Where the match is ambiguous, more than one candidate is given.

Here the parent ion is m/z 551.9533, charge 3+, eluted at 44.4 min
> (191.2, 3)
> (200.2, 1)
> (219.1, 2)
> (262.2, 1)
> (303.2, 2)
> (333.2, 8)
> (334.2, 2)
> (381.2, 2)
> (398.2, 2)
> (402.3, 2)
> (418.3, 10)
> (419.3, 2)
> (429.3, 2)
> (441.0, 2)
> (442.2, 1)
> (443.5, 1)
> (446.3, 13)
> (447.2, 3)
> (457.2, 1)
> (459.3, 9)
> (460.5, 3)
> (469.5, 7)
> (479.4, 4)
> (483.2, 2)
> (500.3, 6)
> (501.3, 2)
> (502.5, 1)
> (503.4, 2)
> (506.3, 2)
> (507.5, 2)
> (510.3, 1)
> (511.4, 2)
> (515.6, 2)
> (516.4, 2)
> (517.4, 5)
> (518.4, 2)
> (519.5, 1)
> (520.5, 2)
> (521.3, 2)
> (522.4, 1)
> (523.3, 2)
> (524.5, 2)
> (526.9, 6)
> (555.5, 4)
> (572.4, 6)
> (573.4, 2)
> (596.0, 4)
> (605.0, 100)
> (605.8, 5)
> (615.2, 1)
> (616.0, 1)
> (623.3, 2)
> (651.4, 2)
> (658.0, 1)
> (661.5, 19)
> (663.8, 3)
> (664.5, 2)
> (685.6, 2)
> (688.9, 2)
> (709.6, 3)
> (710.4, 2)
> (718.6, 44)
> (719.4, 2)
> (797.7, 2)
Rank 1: AFNIVGDGNGHIGVGAR
P(correct): 99%
Elemental formula: C71H112N24O22; Theoretical neutral mass: 1652.8383 Da; Mass error: -0.1 ppm; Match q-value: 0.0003; Neutral mass: 1652.838 Da; Residues the ladder does not order: A1-F2, V5-G6, G8-H11, G13-R17
Peak annotations:
mz,ion
191.2,a2
219.1,b2
333.2,b3
418.3,a4
446.3,b4
447.2,b4 M+1
459.3,y5
460.5,y5 M+1
469.5,y10++
526.9,y11++
572.4,y6
573.4,y6 M+1
605.0,y13++
661.5,y14++
718.6,y15++

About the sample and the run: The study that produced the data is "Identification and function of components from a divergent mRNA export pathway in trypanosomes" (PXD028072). The sample was taken from Trypanosoma cruzi Dm28c. Affinity-purified proteins were run into 4–12% NuPAGE gel, silver-stained, excised and digested in-gel with trypsin; peptides were analysed by nano LC-MS/MS on C18 with an Orbitrap (data-dependent CID). Experimental condition: strain: Dm28c; treatment: pull-down bait TcSub2. Proteins were subjected to digestion with trypsin. Spectra from LTQ Orbitrap XL ETD. Low-resolution MS/MS; allow 0.5 m/z on fragment masses.